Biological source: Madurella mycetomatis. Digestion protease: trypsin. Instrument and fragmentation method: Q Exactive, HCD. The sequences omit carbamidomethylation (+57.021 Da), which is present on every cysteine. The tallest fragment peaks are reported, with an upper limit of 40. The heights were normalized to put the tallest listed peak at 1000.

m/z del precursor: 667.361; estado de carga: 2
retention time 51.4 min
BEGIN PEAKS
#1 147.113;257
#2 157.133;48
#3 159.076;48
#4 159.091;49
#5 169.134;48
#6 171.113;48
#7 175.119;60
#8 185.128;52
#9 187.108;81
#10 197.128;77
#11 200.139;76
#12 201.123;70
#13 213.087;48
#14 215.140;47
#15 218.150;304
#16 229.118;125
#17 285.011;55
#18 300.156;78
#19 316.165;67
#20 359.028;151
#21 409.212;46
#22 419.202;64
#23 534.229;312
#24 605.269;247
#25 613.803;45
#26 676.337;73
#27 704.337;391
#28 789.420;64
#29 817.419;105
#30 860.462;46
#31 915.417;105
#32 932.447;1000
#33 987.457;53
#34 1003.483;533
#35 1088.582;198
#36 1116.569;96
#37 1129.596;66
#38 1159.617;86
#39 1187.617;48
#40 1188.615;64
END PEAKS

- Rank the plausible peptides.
  RFDDAVLDAIAK (prob. 0.99)

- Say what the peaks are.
  147.113	y1+
218.150	y2+
419.202	b3+
534.229	b4+
605.269	b5+
704.337	b6+
817.419	b7+
409.212	b7++
932.447	b8+
1003.483	b9+
1116.569	b10+
1187.617	b11+
200.139	y2-H2O+
201.123	y2-NH3+
915.417	b8-NH3+
676.337	a6+
789.420	a7+
1159.617	a11+
157.133	AI-CO internal
171.113	AV internal
185.128	AI internal
229.118	LD internal
300.156	LDA internal
1188.615	b11+ iso1

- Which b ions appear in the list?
  b3, b4, b5, b6, b7, b8, b9, b10 and b11.

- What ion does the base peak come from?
  m/z 932.447 is b8+: the first 8 residues (RFDDAVLD), charge 1+.